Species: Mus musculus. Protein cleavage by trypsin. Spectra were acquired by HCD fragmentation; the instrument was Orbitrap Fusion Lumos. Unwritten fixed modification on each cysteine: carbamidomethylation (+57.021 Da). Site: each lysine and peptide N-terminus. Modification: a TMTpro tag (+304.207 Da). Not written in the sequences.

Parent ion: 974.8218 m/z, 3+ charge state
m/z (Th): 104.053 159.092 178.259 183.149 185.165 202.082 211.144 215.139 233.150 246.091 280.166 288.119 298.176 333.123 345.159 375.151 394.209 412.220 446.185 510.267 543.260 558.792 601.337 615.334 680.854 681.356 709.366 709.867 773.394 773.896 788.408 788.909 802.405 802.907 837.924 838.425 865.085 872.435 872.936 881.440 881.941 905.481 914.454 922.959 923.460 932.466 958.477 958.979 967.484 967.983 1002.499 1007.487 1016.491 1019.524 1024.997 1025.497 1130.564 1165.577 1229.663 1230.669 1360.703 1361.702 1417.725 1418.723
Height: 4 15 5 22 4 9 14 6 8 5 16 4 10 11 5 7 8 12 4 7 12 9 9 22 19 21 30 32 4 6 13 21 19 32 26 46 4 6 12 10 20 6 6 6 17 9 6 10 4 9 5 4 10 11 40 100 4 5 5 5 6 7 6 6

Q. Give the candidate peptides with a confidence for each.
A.
* ERWENPLMGWASTADPLSNMVLT (0.99)

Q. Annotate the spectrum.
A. {"104.053": "M immonium", "159.092": "W immonium", "215.139": "y2-H2O+", "233.150": "y2+", "280.166": "internal PLS-H2O", "288.119": "internal TAD", "298.176": "internal PLS", "333.123": "internal SNM", "345.159": "internal WAS", "375.151": "internal MGW", "412.220": "internal PLSN", "446.185": "internal MGWA", "510.267": "b5++", "543.260": "internal PLSNM", "558.792": "b6++", "615.334": "b7++", "680.854": "b8++", "681.356": "b8++ 13C", "709.366": "b9++", "709.867": "b9++ 13C", "802.405": "b10++", "802.907": "b10++ 13C", "837.924": "b11++", "838.425": "b11++ 13C", "872.435": "b12-H2O++", "881.440": "b12++", "881.941": "b12++ 13C", "905.481": "b4+", "922.959": "b13-H2O++", "958.477": "b14-H2O++", "958.979": "b14-H2O++ 13C", "967.484": "b14++", "967.983": "b14++ 13C", "1002.499": "b5-NH3+", "1016.491": "b15-NH3++", "1019.524": "b5+", "1024.997": "b15++", "1229.663": "b7+", "1230.669": "b7+ 13C", "1360.703": "b8+", "1361.702": "b8+ 13C", "1417.725": "b9+", "1418.723": "b9+ 13C"}

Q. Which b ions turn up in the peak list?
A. b4, b5, b6, b7, b8, b9, b10, b11, b12, b14 and b15.